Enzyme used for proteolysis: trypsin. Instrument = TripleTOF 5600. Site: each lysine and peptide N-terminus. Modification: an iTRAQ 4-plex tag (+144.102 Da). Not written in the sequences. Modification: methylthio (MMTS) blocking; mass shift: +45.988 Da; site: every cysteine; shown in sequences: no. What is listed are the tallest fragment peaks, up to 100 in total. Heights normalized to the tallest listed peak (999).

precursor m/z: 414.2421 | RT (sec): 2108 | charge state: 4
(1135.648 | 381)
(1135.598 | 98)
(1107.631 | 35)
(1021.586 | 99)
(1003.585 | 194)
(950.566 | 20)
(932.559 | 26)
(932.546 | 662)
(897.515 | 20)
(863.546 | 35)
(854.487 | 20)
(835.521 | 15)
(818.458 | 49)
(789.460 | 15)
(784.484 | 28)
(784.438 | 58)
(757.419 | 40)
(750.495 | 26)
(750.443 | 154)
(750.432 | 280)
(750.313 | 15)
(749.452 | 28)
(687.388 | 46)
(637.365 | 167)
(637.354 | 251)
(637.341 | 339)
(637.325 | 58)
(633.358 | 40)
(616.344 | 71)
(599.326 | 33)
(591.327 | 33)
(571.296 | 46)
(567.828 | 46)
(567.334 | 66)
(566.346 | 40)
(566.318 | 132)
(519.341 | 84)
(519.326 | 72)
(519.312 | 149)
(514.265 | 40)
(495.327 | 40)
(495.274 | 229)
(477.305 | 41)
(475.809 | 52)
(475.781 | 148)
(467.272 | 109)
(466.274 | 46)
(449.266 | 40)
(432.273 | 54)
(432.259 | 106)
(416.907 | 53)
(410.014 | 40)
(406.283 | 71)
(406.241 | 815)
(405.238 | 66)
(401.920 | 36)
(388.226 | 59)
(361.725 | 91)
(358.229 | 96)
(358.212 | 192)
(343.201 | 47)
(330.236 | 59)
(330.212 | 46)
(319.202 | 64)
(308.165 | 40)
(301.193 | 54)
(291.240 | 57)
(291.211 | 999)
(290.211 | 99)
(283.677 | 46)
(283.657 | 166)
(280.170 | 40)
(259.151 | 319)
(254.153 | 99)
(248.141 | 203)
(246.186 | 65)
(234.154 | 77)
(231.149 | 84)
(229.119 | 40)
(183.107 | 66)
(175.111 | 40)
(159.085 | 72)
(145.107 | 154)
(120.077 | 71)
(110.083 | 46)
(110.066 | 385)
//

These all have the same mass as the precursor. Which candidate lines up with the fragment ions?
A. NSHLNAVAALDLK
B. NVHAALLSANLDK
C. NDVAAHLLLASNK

B

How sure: 99%
Fragment matches:
cleaved tag	145.107
internal-LD	229.119
b3^2	248.141
b1	259.151
b4^2	283.657
y1	291.211
y2-H2O	388.226
y2	406.241
b7^2	432.259
b8-NH3^2	467.272
b8^2	475.781
b3	495.274
y3	519.326
b4	566.318
y4-NH3	616.344
y4	633.358
b5	637.354
y5-NH3	687.388
b6	750.443
b8-H2O	932.546
b8	950.566
b9-H2O	1003.585
b9	1021.586
a10	1107.631
b10	1135.648